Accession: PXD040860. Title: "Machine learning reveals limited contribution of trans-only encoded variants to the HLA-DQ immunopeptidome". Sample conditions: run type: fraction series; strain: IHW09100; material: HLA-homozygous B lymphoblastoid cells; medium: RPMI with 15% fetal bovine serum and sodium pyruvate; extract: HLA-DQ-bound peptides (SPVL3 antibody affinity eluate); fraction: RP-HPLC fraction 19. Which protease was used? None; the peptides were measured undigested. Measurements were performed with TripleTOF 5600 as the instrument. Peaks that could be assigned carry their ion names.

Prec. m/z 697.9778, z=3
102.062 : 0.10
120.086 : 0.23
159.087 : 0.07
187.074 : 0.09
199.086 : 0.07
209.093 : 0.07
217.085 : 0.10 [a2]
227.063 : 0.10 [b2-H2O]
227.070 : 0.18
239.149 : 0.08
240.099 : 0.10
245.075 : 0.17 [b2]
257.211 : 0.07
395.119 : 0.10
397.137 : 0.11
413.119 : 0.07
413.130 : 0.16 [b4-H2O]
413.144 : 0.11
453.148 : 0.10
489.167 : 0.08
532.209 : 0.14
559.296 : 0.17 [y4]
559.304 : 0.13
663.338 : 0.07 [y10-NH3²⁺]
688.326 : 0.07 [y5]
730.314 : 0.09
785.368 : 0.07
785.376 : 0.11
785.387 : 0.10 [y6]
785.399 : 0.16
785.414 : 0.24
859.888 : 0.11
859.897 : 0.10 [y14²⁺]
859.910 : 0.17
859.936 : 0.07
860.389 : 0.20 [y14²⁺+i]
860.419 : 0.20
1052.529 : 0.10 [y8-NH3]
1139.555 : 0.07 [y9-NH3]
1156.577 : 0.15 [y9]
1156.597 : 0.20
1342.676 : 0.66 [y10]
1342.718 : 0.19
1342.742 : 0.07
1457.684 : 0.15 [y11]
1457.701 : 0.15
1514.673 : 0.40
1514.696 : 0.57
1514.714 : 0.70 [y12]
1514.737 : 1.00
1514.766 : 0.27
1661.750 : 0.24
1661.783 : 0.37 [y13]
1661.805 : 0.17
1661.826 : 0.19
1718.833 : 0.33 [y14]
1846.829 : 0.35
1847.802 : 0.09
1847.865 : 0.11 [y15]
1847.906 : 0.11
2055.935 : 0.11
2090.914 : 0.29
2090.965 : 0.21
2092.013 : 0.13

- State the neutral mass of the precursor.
  The m/z less the proton mass (1.00728), all multiplied by 3, is 2090.912 Da.

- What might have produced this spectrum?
  EDEGFGDWSQRPEQRQQ
Estimated confidence: 0.99

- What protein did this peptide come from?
  Lymphocyte-specific protein 1 (LSP1, P33241), residues 77 to 93.

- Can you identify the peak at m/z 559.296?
  The peak at m/z 559.296 is assigned to y4, which represents the last 4 residues (QRQQ), charge 1+.

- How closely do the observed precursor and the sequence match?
  Using the theoretical m/z of 697.9753, one obtains an error of +3.5 ppm.